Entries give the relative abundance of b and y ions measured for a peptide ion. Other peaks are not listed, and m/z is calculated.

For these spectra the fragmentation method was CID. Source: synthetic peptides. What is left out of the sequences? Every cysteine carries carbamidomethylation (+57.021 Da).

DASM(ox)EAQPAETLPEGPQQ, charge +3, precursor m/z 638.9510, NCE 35
187.071|163 (b2)
274.103|19 (b3)
275.135|39 (y2)
372.188|42 (y3)
421.139|68 (b4)
429.209|35 (y4)
550.181|181 (b5)
621.218|999 (b6)
655.305|37 (y6)
749.277|330 (b7)
768.389|95 (y7)
846.330|52 (b8)
869.436|89 (y8)
917.367|262 (b9)
998.479|59 (y9)
1046.410|11 (b10)
1069.516|6 (y10)
1147.457|7 (b11)
1294.627|1 (y12)
1543.658|2 (b15)
1640.711|2 (b16)

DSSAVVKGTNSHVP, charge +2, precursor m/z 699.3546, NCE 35
203.066|1 (b2)
215.139|4 (y2)
290.098|2 (b3)
344.187|3 (b7^2)
352.198|2 (y3)
356.175|1 (y7^2)
361.135|16 (b4)
372.698|1 (b8^2)
420.222|1 (y8^2)
423.222|1 (b9^2)
439.230|3 (y4)
460.204|54 (b5)
480.243|1 (b10^2)
519.291|3 (y10^2)
523.759|7 (b11^2)
553.273|4 (y5)
554.809|4 (y11^2)
559.272|37 (b6)
592.289|672 (b12^2)
598.325|10 (y12^2)
641.823|999 (b13^2)
641.841|999 (y13^2)
654.321|6 (y6)
687.367|6 (b7)
711.342|16 (y7)
744.389|5 (b8)
839.437|29 (y8)
845.436|9 (b9)
938.505|32 (y9)
959.479|10 (b10)
1037.574|7 (y10)
1046.511|18 (b11)
1108.611|1 (y11)
1183.570|29 (b12)
1195.643|1 (y12)
1282.639|6 (b13)
1282.675|6 (y13)

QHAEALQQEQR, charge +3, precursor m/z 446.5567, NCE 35
169.085|1 (b3^2)
175.119|60 (y1)
216.614|10 (y3^2)
233.606|1 (b4^2)
266.125|5 (b2)
269.124|6 (b5^2)
280.643|134 (y4^2)
303.178|235 (y2)
325.666|303 (b6^2)
337.162|48 (b3)
344.672|393 (y5^2)
389.696|649 (b7^2)
401.214|69 (y6^2)
432.220|360 (y3)
436.733|29 (y7^2)
453.725|55 (b8^2)
466.204|27 (b4)
501.254|12 (y8^2)
518.246|185 (b9^2)
537.242|198 (b5)
560.279|999 (y4)
582.276|125 (b10^2)
605.302|11 (y10^2)
650.326|325 (b6)
688.337|225 (y5)
778.384|68 (b7)
801.421|2 (y6)
872.458|1 (y7)
906.443|4 (b8)
1035.485|1 (b9)

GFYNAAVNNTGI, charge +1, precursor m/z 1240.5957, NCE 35
368.160|10 (b3)
404.214|16 (y4)
482.203|29 (b4)
518.257|113 (y5)
553.241|107 (b5)
617.325|258 (y6)
624.278|152 (b6)
688.362|399 (y7)
723.346|893 (b7)
759.400|169 (y8)
837.389|254 (b8)
873.442|196 (y9)
951.432|338 (b9)
1036.506|303 (y10)
1052.480|999 (b10)
1109.501|340 (b11)
1183.574|3 (y11)

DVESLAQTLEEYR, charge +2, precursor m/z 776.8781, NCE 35
338.182|275 (y2)
344.145|57 (b3)
431.177|53 (b4)
467.225|346 (y3)
469.733|7 (y7^2)
505.251|1 (y8^2)
544.261|169 (b5)
561.793|7 (y9^2)
596.267|873 (y4)
615.298|353 (b6)
669.830|237 (y11^2)
709.352|335 (y5)
719.365|9 (y12^2)
743.357|210 (b7)
810.399|538 (y6)
844.405|253 (b8)
938.458|622 (y7)
957.489|358 (b9)
1009.495|999 (y8)
1086.531|262 (b10)
1122.579|113 (y9)
1209.611|195 (y10)
1215.574|244 (b11)
1338.654|33 (y11)
1378.637|262 (b12)

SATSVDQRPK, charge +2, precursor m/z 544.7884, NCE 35
159.076|61 (b2)
244.166|38 (y2)
260.124|50 (b3)
371.714|32 (y6^2)
400.267|107 (y3)
415.230|196 (y7^2)
446.225|66 (b5)
465.754|546 (y8^2)
471.736|41 (b9^2)
501.272|77 (y9^2)
528.325|999 (y4)
561.251|135 (b6)
643.352|242 (y5)
689.310|12 (b7)
742.421|195 (y6)
829.453|82 (y7)
845.411|192 (b8)
930.500|101 (y8)

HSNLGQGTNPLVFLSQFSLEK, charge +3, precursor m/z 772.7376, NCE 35
225.098|6 (b2)
255.127|8 (b5^2)
276.155|56 (y2)
312.174|39 (y5^2)
339.141|207 (b3)
347.667|15 (b7^2)
376.203|12 (y6^2)
389.239|207 (y3)
398.191|31 (b8^2)
419.719|5 (y7^2)
452.225|35 (b4)
455.212|33 (b9^2)
476.261|636 (y8^2)
476.271|636 (y4)
503.739|178 (b10^2)
509.247|36 (b5)
549.795|76 (y9^2)
560.281|114 (b11^2)
599.329|87 (y10^2)
609.815|676 (b12^2)
623.340|393 (y5)
637.305|126 (b6)
683.349|626 (b13^2)
694.327|66 (b7)
704.398|172 (y12^2)
739.891|940 (b14^2)
751.398|605 (y6)
761.419|374 (y13^2)
783.407|141 (b15^2)
795.374|60 (b8)
811.943|28 (y14^2)
838.430|922 (y7)
840.454|161 (y15^2)
847.436|252 (b16^2)
904.483|66 (y16^2)
909.417|215 (b9)
920.971|999 (b17^2)
951.515|208 (y8)
964.487|487 (b18^2)
989.536|47 (y18^2)
1006.470|25 (b10)
1021.029|297 (b19^2)
1046.557|79 (y19^2)
1085.550|581 (b20^2)
1090.073|9 (y20^2)
1098.583|483 (y9)
1119.554|65 (b11)
1197.651|171 (y10)
1218.623|161 (b12)
1310.735|5 (y11)
1365.691|32 (b13)
1407.788|30 (y12)
1478.775|5 (b14)
1565.807|2 (b15)
1622.879|3 (y14)
1679.900|1 (y15)

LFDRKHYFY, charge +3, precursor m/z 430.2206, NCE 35
182.081|260 (y1)
261.160|64 (b2)
315.140|12 (y4^2)
329.150|75 (y2)
376.187|82 (b3)
379.187|11 (y5^2)
399.224|85 (b6^2)
457.238|215 (y6^2)
480.756|141 (b7^2)
492.213|37 (y3)
514.751|612 (y7^2)
532.288|16 (b4)
554.290|999 (b8^2)
588.285|740 (y8^2)
629.272|37 (y4)
660.383|20 (b5)
757.367|2 (y5)
797.442|4 (b6)
960.505|1 (b7)

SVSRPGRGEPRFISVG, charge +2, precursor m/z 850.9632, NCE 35
262.140|20 (y3)
274.140|5 (b3)
375.224|25 (y4)
399.222|57 (b8^2)
430.241|39 (b4)
481.259|41 (y9^2)
512.270|44 (b10^2)
522.292|29 (y5)
527.294|107 (b5)
559.309|18 (y10^2)
584.315|76 (b6)
590.321|33 (b11^2)
636.346|41 (y12^2)
678.393|230 (y6)
714.397|74 (y13^2)
720.397|251 (b13^2)
740.416|190 (b7)
775.446|863 (y7)
797.438|87 (b8)
807.447|258 (y15^2)
813.447|999 (b15^2)
904.489|7 (y8)
926.480|67 (b9)
961.510|9 (y9)
1023.533|19 (b10)
1117.611|9 (y10)
1174.633|77 (y11)
1179.634|15 (b11)
1271.686|12 (y12)
1326.703|12 (b12)
1526.819|3 (b14)

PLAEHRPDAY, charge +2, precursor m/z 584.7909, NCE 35
182.081|60 (y1)
211.144|217 (b2)
253.118|36 (y2)
282.181|193 (b3)
311.153|16 (y5^2)
352.696|23 (b6^2)
368.145|4 (y3)
379.683|111 (y6^2)
401.222|19 (b7^2)
411.224|244 (b4)
444.204|46 (y7^2)
458.735|999 (b8^2)
465.198|259 (y4)
479.723|693 (y8^2)
494.254|663 (b9^2)
536.265|487 (y9^2)
548.283|186 (b5)
621.299|318 (y5)
704.384|356 (b6)
758.358|765 (y6)
801.437|5 (b7)
887.401|278 (y7)
916.464|26 (b8)
958.438|734 (y8)
987.501|78 (b9)
1071.522|62 (y9)